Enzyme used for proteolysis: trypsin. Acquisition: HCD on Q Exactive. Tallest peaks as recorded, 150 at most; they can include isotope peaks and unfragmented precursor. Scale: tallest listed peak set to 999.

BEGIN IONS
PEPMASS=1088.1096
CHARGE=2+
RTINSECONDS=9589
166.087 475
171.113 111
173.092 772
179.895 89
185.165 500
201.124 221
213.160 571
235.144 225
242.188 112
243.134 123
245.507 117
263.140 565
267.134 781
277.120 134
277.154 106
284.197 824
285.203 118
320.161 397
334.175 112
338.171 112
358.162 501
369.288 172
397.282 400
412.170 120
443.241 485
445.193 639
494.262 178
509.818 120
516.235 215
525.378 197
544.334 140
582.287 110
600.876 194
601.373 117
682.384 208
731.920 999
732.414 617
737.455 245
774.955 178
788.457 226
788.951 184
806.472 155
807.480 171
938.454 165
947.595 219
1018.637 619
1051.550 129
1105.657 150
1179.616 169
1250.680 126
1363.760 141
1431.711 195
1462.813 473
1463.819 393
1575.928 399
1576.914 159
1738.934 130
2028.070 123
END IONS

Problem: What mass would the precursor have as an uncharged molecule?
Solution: The neutral mass is 2174.205 Da, from (m/z − 1.00728) × 2.

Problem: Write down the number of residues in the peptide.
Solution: Peptide length = 20 residues.

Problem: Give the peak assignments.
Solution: y(1) = 166.087, y(2) = 267.134, y(3) = 338.171, b(2) = 213.160, b(3) = 284.197, b(4) = 397.282, b(5) = 525.378, b(7) = 737.455, b(9) = 947.595, b(10) = 1018.637, b(10)++ = 509.818, b(11) = 1105.657, b(14) = 1462.813, b(14)++ = 731.920, b(15)++ = 788.457, y(3)-H2O = 320.161, y(5)-H2O = 582.287, b(11)-H2O++ = 544.334, b(12)-H2O++ = 600.876, a(2) = 185.165, a(4) = 369.288, int VA = 171.113, int AT = 173.092, int SL = 201.124, int YV-CO = 235.144, int LK = 242.188, int LE = 243.134, int YV = 263.140, int IY = 277.154, int YVA = 334.175, int LED = 358.162, int SLED = 445.193, int PDPLA = 494.262, b(3) isotope = 285.203, b(12)-H2O++ isotope = 601.373, b(14) isotope = 1463.819

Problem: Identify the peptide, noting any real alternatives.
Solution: VLALKPDPLASLEDIYVATF
Match confidence: 0.99
Close rivals: none found